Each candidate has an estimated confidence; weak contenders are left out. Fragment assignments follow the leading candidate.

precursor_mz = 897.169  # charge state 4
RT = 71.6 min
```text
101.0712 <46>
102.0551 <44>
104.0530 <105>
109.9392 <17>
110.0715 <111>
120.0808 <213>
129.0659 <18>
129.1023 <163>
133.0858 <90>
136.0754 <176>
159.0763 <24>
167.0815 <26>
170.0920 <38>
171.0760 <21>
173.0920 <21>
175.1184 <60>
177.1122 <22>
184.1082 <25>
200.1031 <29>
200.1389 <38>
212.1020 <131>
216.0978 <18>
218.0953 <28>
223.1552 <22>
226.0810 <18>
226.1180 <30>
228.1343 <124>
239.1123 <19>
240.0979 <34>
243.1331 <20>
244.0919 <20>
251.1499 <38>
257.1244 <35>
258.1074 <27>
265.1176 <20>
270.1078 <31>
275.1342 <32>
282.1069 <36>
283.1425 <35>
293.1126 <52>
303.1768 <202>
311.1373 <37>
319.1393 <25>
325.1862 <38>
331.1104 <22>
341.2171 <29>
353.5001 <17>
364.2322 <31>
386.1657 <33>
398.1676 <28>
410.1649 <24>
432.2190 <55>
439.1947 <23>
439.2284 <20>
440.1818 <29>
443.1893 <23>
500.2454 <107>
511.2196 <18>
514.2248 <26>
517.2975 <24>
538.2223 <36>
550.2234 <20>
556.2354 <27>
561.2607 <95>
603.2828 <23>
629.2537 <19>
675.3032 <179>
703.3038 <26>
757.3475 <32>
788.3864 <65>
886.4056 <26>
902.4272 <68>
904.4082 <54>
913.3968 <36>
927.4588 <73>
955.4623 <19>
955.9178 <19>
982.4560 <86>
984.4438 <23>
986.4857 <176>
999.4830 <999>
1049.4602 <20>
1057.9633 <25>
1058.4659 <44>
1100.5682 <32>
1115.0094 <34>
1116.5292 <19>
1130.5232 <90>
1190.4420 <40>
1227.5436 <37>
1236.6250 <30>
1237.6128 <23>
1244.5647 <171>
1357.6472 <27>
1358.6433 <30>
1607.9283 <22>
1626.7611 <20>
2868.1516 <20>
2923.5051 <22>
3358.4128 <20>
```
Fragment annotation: 175.12 (y1 +R) | 303.18 (y2 +Q) | 432.22 (y3 +E) | 561.26 (y4 +E) | 675.30 (y5 +N) | 788.39 (y6 +L) | 902.43 (y7 +N) | 999.48 (y8 +P) | 500.25 (y8^2) | 1130.52 (y9 +M) | 1244.56 (y10 +N) | 1357.65 (y11 +L) | 955.46 (y15^2) | 258.11 (b3 +ADA) | 386.17 (b4 +Q) | 514.22 (b5 +Q) | 629.25 (b6 +N[Deamidated]) | 757.35 (b7 +K) | 904.41 (b8 +F) | 1058.47 (b18^2) | 1115.01 (b19^2 +I) | 982.46 (y8-NH3) | 1227.54 (y10-NH3) | 240.10 (b3-H2O) | 886.41 (b8-H2O) | 1049.46 (b18-H2O^2) | 159.08 (a2) | 184.11 (int. PN-CO) | 200.10 (int. AQ) | 200.14 (int. LN-CO) | 212.10 (int. PN) | 216.10 (int. QS) | 228.13 (int. LN) | 243.13 (int. EI) | 244.09 (int. QN[Deamidated]) | 257.12 (int. QQ) | 265.12 (int. YE-CO) | 283.14 (int. FY-CO) | 293.11 (int. YE) | 311.14 (int. FY) | 325.19 (int. PNL) | 341.22 (int. ILN) | 439.23 (int. PNLN) | 440.18 (int. FYE) | 443.19 (int. DAQQ) | 511.22 (int. AFYE) | 101.07 (Q immonium) | 102.06 (E immonium) | 104.05 (M immonium) | 120.08 (F immonium) | 136.08 (Y immonium) | 1358.64 (y11 13C)
Candidates:
#1 ADAQQN[Deamidated]KFN[Deamidated]KDQQSAFYEILNMPNLNEEQR 35%
#2 ADAQQN[Deamidated]KFNKDQQ[Deamidated]SAFYEILNMPNLNEEQR 30%
#3 ADAQQN[Deamidated]KFNKDQ[Deamidated]QSAFYEILNMPNLNEEQR 25%
Precursor neutral mass: 3584.647 Da

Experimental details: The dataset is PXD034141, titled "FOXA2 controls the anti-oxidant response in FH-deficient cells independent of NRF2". Sample source (organism): Mus musculus. The sample: strain: Fh1fl/fl cell line; material: cells; genotype: wild type (Fh1 floxed); treatment: normal IgG pull-down; time: 48 hours culture; extract: RIME immunoprecipitation, on-bead tryptic digest. The proteins had been digested by trypsin. Instrument used: Q Exactive HF. Fragmentation used: HCD.